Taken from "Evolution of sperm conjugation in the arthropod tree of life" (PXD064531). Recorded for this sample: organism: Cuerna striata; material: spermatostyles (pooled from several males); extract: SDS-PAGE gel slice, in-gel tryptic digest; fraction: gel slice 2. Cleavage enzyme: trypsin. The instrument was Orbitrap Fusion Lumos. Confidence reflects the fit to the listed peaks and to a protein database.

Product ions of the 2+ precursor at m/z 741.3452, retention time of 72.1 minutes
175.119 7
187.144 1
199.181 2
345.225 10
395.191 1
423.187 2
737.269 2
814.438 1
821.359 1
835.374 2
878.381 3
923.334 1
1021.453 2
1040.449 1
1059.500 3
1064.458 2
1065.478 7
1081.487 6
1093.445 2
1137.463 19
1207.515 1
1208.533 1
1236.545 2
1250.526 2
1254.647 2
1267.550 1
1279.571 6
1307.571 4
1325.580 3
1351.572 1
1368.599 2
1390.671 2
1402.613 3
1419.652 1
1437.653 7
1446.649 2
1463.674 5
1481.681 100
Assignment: LTGEWGPVC(+57.02)DVAR + a sodium ion in place of a proton (+21.982 Da) (site open), probability 0.90
Measured neutral mass: 1480.676 Da
Assigned peaks:
1481.681,p
1137.463,b10
345.225,y3
175.119,y1
1279.571,a12
1307.571,b12
1059.500,y9
423.187,b4
1250.526,y11-NH3
1236.545,b11
1368.599,y12
1267.550,y11
1351.572,y12-NH3
1208.533,a11
395.191,a4
187.144,a2